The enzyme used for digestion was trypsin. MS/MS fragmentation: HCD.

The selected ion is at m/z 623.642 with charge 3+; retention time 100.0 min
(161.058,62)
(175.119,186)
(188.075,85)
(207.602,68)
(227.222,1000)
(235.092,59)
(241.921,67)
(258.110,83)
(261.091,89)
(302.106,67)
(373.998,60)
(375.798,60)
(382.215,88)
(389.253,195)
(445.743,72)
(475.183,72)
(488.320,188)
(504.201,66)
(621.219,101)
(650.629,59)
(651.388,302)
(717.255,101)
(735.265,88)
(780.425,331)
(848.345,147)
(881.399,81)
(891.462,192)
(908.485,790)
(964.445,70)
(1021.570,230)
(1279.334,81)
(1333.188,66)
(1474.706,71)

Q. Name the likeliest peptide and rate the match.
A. MESASDNIIQEYVTLR 0.99

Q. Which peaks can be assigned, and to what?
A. y7 at 908.485, y6 at 780.425, y5 at 651.388, y8 at 1021.570, y3 at 389.253, y7-NH3 at 891.462, y4 at 488.320, y1 at 175.119, b8 at 848.345, b6 at 621.219, b7-H2O at 717.255, b2 at 261.091, b7 at 735.265, internal-QE at 258.110, y7-H2O++ at 445.743

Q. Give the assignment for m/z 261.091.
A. m/z 261.091 is identified as b2, representing the first 2 residues (ME), charge 1+.

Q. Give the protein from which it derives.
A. Plectin isoform X1 (plecb, A0A8M9PDC8), residues 2711 to 2726.